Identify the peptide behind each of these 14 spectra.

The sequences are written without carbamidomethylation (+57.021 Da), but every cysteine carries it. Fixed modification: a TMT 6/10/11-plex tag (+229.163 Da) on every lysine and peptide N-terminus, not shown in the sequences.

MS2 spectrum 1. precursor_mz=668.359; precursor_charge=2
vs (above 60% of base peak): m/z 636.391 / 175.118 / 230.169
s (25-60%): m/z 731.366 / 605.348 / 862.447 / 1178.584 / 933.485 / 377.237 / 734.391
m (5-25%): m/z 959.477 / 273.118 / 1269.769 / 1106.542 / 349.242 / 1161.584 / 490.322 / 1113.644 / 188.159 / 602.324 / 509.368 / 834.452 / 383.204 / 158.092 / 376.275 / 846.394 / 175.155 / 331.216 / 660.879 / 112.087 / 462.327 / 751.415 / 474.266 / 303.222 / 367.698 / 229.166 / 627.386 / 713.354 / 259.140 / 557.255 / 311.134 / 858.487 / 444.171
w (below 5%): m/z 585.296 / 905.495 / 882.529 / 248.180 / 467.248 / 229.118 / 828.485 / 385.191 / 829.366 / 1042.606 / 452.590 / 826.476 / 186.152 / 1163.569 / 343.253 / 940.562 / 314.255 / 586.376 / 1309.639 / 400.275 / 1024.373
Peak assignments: y1 = 175.118; y4 = 474.266; y5 = 602.324; y6 = 731.366; y7 = 846.394; y8 = 959.477; b1 = 377.237; b2 = 490.322; b3 = 605.348; b4 = 734.391; b5 = 862.447; b6 = 933.485; y1-NH3 = 158.092; y2-NH3 = 273.118; y5-NH3 = 585.296; y6-H2O = 713.354; y7-NH3 = 829.366; a1 = 349.242; a2 = 462.327; a5 = 834.452; a6 = 905.495; int. LD = 229.118; int. DEQA = 444.171; immonium R-NH3 = 112.087; whole tag = 230.169
Best hit: FLDEQAIDR, probability 99%
Calculated mass: 1334.7033 Da
Bond coverage: 7 of 8

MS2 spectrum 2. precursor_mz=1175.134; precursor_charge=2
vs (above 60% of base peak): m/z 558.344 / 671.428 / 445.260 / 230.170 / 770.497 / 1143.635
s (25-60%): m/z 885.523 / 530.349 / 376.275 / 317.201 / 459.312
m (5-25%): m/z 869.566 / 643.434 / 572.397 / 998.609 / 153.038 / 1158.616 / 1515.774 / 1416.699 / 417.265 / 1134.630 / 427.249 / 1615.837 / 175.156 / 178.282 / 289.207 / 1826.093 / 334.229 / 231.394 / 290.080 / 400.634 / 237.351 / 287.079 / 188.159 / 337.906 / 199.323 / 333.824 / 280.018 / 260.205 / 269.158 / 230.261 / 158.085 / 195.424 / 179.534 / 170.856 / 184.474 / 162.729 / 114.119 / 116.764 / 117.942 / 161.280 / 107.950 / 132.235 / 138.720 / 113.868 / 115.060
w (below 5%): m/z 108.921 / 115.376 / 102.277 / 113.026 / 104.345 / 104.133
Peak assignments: y1 = 376.275; b1 = 317.201; b2 = 445.260; b3 = 558.344; b4 = 671.428; b5 = 770.497; b6 = 869.566; b7 = 998.609; y2-CH4SO = 459.312; y3-CH4SO = 572.397; y6-CH4SO = 885.523; y9-CH4SO = 1158.616; y11-CH4SO = 1416.699; y12-CH4SO = 1515.774; b2-H2O = 427.249; a1 = 289.207; a2 = 417.265; a3 = 530.349; a4 = 643.434; whole tag = 230.170
Best hit: SQLIVVEEGSEPSELM(+15.99)K, probability 99%
Calculated mass: 2348.2551 Da
Bond coverage: 8 of 16

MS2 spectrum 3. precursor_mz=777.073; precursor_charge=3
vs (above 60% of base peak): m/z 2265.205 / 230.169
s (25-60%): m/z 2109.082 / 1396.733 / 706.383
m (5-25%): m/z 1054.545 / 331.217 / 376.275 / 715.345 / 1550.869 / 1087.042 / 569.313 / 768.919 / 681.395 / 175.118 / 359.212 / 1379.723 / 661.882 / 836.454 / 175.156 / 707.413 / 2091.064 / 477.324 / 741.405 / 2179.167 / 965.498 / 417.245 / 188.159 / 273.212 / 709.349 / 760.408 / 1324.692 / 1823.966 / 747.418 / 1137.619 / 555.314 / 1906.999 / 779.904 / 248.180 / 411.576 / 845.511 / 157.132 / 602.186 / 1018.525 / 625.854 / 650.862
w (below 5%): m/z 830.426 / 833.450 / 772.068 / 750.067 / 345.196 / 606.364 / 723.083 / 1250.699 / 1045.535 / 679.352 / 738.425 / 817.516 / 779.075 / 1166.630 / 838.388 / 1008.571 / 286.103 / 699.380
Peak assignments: y1 = 376.275; y2 = 477.324; y3 = 606.364; y4 = 707.413; y5 = 836.454; y6 = 965.498; y7++ = 661.882; y9 = 1550.869; y10++ = 833.450; y12 = 1823.966; b1 = 359.212; y13-CH4SO = 1906.999; b5-CH4SO = 715.345; a1 = 331.217; whole tag = 230.169
Best hit: EM(+15.99)GTDVEKEETETK, probability 99%
Calculated mass: 2328.1975 Da
Bond coverage: 11 of 13

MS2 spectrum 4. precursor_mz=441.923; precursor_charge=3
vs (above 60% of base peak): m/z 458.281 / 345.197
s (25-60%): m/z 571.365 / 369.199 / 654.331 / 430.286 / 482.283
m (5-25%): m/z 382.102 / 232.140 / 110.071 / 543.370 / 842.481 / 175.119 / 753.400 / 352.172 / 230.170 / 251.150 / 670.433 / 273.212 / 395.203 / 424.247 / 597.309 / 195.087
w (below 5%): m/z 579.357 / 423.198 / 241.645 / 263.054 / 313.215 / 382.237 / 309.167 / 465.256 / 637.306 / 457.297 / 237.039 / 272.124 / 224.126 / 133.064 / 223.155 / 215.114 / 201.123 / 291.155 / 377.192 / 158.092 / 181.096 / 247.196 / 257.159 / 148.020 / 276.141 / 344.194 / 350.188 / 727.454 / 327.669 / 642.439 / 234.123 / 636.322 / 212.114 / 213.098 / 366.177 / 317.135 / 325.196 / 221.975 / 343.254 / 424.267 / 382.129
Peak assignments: y1 = 175.119; y2 = 232.140; y3 = 369.199; y4 = 482.283; y4++ = 241.645; y5 = 597.309; y6 = 654.331; y6++ = 327.669; y7 = 753.400; b1 = 345.197; b2 = 458.281; b3 = 571.365; b4 = 670.433; b5 = 727.454; b6 = 842.481; y1-NH3 = 158.092; y2-NH3 = 215.114; y3-NH3 = 352.172; y4-NH3 = 465.256; y6-H2O = 636.322; y6-NH3 = 637.306; a2 = 430.286; a3 = 543.370; a4 = 642.439; int. HG = 195.087; int. LH-CO = 223.155; int. LH = 251.150; int. VGD = 272.124; int. DLH = 366.177; int. GDLH = 423.198; immonium H = 110.071; whole tag = 230.170
Best hit: DLLVGDLHGR, probability 99%
Calculated mass: 1322.7509 Da
Bond coverage: 9 of 9

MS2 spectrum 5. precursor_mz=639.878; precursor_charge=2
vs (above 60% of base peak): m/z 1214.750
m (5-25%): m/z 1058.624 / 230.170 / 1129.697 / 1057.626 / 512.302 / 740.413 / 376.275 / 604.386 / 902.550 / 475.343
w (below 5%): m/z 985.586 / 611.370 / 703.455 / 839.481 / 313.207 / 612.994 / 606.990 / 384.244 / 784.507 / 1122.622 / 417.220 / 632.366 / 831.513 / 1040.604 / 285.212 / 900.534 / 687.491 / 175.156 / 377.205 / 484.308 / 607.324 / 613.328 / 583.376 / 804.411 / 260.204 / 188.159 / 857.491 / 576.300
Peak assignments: y1 = 376.275; y2 = 475.343; y3 = 604.386; y4 = 703.455; y5 = 831.513; y6 = 902.550; b1 = 377.205; b3 = 576.300; b5 = 804.411; b2-CH4SO = 384.244; b3-CH4SO = 512.302; b4-CH4SO = 611.370; b5-CH4SO = 740.413; b6-CH4SO = 839.481; whole tag = 230.170
Best hit: M(+15.99)AQVEVK, probability 90%
Calculated mass: 1277.7419 Da
Bond coverage: 6 of 6

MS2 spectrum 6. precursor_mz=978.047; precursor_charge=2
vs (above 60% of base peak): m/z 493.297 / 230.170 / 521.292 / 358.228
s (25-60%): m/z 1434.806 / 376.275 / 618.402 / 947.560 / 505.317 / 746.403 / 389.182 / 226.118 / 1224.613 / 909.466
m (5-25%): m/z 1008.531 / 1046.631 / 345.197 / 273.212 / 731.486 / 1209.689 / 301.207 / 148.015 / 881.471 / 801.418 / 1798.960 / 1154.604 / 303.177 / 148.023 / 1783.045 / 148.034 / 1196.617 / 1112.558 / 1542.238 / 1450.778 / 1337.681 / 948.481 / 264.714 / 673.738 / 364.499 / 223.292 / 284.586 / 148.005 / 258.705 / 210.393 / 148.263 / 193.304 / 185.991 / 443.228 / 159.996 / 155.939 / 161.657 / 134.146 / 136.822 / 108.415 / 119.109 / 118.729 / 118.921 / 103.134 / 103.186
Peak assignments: y1 = 376.275; y2 = 505.317; y3 = 618.402; y4 = 731.486; y6 = 947.560; y7 = 1046.631; y8 = 1209.689; y10 = 1434.806; b1 = 301.207; b2 = 358.228; b3 = 521.292; b5 = 746.403; b6 = 909.466; b7 = 1008.531; b9 = 1224.613; b10 = 1337.681; b11 = 1450.778; a1 = 273.212; a3 = 493.297; a6 = 881.471; a9 = 1196.617; int. PQ = 226.118; int. YPQ = 389.182; whole tag = 230.170
Best hit: AGYPQYVSEILEK, probability 99%
Calculated mass: 1954.0817 Da
Bond coverage: 10 of 12

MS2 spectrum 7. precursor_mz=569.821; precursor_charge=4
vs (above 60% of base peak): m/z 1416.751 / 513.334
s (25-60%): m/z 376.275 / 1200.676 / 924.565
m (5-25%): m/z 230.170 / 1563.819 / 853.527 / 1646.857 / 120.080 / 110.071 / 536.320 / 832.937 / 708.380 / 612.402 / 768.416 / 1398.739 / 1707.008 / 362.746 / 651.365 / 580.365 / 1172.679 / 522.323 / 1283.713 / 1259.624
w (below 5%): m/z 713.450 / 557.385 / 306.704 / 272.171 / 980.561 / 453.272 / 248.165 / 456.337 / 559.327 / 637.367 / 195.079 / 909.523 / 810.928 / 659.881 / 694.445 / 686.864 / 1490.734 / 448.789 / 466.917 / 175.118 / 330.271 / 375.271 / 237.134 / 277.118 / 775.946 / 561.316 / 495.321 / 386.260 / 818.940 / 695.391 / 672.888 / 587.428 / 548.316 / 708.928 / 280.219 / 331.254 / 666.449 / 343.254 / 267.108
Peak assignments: y1 = 376.275; y2 = 513.334; y3 = 612.402; y3++ = 306.704; y4 = 713.450; b1 = 587.428; b2++ = 362.746; b3 = 853.527; b4 = 924.565; b5++ = 536.320; b6 = 1200.676; b7++ = 651.365; b8 = 1416.751; b9 = 1563.819; b10++ = 832.937; y2-H2O = 495.321; b7-H2O = 1283.713; b8-H2O = 1398.739; b10-H2O = 1646.857; a6 = 1172.679; int. VH = 237.134; int. HE = 267.108; int. FE = 277.118; immonium H = 110.071; immonium F = 120.080; whole tag = 230.170
Best hit: KHEAFETDFTVHK, probability 99%
Calculated mass: 2275.2570 Da
Bond coverage: 12 of 12

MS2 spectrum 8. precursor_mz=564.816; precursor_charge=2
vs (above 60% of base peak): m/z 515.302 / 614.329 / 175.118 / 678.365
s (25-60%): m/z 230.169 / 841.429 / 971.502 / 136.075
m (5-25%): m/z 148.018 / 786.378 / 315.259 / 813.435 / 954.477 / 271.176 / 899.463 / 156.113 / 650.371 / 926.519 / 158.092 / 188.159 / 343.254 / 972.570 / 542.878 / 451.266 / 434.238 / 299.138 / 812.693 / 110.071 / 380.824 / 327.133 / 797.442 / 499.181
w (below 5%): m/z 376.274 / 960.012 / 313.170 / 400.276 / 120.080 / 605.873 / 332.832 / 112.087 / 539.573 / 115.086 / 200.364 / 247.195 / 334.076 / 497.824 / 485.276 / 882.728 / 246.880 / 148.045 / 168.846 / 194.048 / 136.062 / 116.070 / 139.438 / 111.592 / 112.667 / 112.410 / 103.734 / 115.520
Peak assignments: y1 = 175.118; y3 = 451.266; y4 = 614.329; y6 = 786.378; b1 = 343.254; b2 = 400.276; b3 = 515.302; b4 = 678.365; b5 = 841.429; y1-NH3 = 158.092; y2-NH3 = 271.176; y3-NH3 = 434.238; a1 = 315.259; a4 = 650.371; a5 = 813.435; int. YY-CO = 299.138; int. YY = 327.133; int. GDYY = 499.181; immonium R-NH3 = 112.087; immonium Y = 136.075; whole tag = 230.169
Best hit: IGDYYLR, probability 99%
Calculated mass: 1127.6178 Da
Bond coverage: 6 of 6

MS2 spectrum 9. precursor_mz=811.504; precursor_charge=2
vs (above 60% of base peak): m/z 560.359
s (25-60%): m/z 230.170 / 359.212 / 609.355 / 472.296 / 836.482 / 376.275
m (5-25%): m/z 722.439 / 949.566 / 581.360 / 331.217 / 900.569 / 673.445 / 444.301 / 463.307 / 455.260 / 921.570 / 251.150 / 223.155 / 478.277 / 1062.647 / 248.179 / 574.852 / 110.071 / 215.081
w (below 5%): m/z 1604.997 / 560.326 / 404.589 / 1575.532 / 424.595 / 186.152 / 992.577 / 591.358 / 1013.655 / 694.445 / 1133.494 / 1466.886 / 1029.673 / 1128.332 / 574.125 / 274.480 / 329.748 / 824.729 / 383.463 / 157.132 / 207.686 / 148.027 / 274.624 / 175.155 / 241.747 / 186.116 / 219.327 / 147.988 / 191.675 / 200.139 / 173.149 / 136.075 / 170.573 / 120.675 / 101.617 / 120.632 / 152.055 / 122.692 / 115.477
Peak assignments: y1 = 376.275; y2 = 463.307; y3 = 560.359; y4 = 673.445; y6 = 900.569; y7 = 1013.655; b1 = 359.212; b2 = 472.296; b3 = 609.355; b4 = 722.439; b5 = 836.482; b6 = 949.566; b7 = 1062.647; a1 = 331.217; a2 = 444.301; a3 = 581.360; a4 = 694.445; a6 = 921.570; int. LH-CO = 223.155; int. LH = 251.150; int. LHIN = 478.277; immonium H = 110.071; whole tag = 230.170
Best hit: ELHINLIPSK, probability 99%
Calculated mass: 1620.9969 Da
Bond coverage: 9 of 9

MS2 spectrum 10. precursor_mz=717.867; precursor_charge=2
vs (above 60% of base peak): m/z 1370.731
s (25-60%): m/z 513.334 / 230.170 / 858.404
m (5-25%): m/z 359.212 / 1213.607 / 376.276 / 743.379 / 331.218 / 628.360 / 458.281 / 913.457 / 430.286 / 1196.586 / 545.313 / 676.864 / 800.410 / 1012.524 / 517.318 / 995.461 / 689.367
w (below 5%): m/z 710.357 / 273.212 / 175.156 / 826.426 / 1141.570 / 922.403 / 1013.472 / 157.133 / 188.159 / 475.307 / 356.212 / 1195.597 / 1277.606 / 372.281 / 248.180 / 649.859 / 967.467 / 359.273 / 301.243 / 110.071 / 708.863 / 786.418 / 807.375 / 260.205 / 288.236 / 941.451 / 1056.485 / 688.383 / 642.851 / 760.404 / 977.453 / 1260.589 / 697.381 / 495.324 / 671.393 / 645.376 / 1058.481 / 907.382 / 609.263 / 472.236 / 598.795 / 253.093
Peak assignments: y1 = 376.276; y2 = 513.334; y3 = 628.360; y6 = 977.453; b1 = 359.212; b2 = 458.281; b3 = 545.313; b5 = 807.375; b6 = 922.403; y2-H2O = 495.324; y5-CH4SO = 826.426; y6-CH4SO = 913.457; y7-CH4SO = 1012.524; b5-CH4SO = 743.379; b6-CH4SO = 858.404; b7-CH4SO = 995.461; a1 = 331.218; a2 = 430.286; a3 = 517.318; parent-H2O++ = 708.863; immonium H = 110.071; whole tag = 230.170
Best hit: EVSM(+15.99)DDHK, probability 99%
Calculated mass: 1433.7226 Da
Bond coverage: 6 of 7

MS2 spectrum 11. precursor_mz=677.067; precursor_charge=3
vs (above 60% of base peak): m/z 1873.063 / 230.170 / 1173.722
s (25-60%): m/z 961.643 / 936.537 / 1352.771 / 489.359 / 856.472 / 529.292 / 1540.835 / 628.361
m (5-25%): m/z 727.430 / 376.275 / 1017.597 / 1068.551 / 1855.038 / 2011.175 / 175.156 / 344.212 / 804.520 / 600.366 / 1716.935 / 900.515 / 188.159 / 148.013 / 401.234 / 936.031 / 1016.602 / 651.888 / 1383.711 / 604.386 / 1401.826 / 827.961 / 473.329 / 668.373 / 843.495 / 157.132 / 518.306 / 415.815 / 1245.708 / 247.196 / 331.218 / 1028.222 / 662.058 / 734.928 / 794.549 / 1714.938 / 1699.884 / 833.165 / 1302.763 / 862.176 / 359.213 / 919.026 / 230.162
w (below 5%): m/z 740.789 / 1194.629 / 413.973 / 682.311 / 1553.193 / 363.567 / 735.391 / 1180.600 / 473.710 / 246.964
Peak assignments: y1 = 376.275; y2 = 489.359; y3 = 604.386; y4 = 961.643; y6 = 1173.722; y7 = 1302.763; y7++ = 651.888; y8 = 1401.826; y11++ = 843.495; b1 = 344.212; b2 = 401.234; b3 = 529.292; b4 = 628.361; b5 = 727.430; b6 = 856.472; b8 = 1068.551; b10 = 1540.835; a4 = 600.366; whole tag = 230.170
Best hit: NGQVVEPDKDLK, probability 99%
Calculated mass: 2028.1824 Da
Bond coverage: 10 of 11

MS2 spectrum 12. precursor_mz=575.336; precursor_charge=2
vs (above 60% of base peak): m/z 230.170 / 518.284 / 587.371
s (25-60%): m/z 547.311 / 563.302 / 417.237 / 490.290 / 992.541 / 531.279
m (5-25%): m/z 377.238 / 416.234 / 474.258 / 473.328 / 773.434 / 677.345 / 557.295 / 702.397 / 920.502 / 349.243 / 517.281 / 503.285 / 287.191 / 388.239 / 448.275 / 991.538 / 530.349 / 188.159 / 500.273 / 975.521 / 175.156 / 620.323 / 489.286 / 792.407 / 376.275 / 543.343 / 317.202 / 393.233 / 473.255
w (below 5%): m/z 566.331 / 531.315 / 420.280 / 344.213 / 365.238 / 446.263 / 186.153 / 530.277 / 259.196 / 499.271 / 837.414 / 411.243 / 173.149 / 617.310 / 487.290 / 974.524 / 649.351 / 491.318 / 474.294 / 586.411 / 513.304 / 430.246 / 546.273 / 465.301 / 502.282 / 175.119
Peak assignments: y1 = 376.275; y2 = 473.328; y3 = 530.349; y4 = 587.371; y5 = 702.397; y6 = 773.434; b1 = 377.238; b2 = 448.275; b3 = 563.302; b4 = 620.323; b5 = 677.345; a1 = 349.243; a2 = 420.280; a5 = 649.351; parent-H2O++ = 566.331; whole tag = 230.170
Best hit: FADGGPK, probability 99%
Calculated mass: 1148.6596 Da
Bond coverage: 6 of 6

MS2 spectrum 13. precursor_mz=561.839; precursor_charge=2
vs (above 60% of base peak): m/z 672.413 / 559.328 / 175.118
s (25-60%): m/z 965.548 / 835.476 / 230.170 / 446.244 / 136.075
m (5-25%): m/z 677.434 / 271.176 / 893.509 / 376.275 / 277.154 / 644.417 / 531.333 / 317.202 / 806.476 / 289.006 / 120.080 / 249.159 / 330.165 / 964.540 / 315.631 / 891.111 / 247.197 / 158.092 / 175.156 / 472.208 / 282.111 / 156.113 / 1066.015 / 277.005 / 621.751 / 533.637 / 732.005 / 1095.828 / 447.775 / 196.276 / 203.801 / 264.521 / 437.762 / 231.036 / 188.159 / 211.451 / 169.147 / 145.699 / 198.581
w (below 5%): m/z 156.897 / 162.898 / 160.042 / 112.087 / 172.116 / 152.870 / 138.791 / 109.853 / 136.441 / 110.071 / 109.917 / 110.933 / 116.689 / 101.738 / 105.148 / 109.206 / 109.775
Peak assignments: y1 = 175.118; y5 = 677.434; y6 = 806.476; b1 = 317.202; b2 = 446.244; b3 = 559.328; b4 = 672.413; b5 = 835.476; y1-NH3 = 158.092; y2-NH3 = 271.176; a3 = 531.333; a4 = 644.417; int. LY-CO = 249.159; int. LY = 277.154; immonium R-NH3 = 112.087; immonium Y = 136.075; whole tag = 230.170
Best hit: SEILYIR, probability 98%
Calculated mass: 1121.6647 Da
Bond coverage: 6 of 6

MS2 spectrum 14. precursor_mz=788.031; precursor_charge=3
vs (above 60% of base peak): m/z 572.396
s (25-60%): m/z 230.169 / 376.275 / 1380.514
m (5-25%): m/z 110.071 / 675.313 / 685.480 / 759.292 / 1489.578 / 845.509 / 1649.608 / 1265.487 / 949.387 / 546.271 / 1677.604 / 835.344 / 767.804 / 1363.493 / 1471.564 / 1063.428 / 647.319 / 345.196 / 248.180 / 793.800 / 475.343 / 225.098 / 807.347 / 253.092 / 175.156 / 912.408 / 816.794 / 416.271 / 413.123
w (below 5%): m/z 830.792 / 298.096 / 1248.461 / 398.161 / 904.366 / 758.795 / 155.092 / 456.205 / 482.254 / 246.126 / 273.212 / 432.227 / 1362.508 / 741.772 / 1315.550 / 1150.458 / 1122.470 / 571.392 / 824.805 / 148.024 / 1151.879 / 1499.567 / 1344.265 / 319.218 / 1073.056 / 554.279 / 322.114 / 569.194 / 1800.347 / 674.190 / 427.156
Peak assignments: y1 = 376.275; y2 = 475.343; y3 = 572.396; y4 = 685.480; y5 = 845.509; b1 = 345.196; b2 = 432.227; b3 = 546.271; b4 = 675.313; b5 = 835.344; b6 = 949.387; b7 = 1063.428; b8 = 1150.458; b9 = 1265.487; b10 = 1380.514; b11++ = 759.292; b12 = 1677.604; b9-NH3 = 1248.461; b10-H2O = 1362.508; b10-NH3 = 1363.493; b11-H2O = 1499.567; b12-NH3++ = 830.792; a4 = 647.319; a5 = 807.347; a8 = 1122.470; a12 = 1649.608; int. DH-CO = 225.098; int. DH = 253.092; int. HC = 298.096; int. DHC = 413.123; immonium H = 110.071; whole tag = 230.169
Best hit: DSNECNNSDDHCLPVK, probability 99%
Calculated mass: 2361.0731 Da
Bond coverage: 15 of 15

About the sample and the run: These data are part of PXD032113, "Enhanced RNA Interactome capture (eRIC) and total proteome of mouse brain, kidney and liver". Source organism: Mus musculus. Ex vivo enhanced RNA interactome capture (eRIC) was used to define the RNA-bound proteomes of mouse brain, kidney and liver, comparing UV-crosslinked organ cryosections with non-crosslinked controls and with the total proteome input. Peptides were produced with trypsin as the protease. Spectrometer: Orbitrap Fusion Lumos.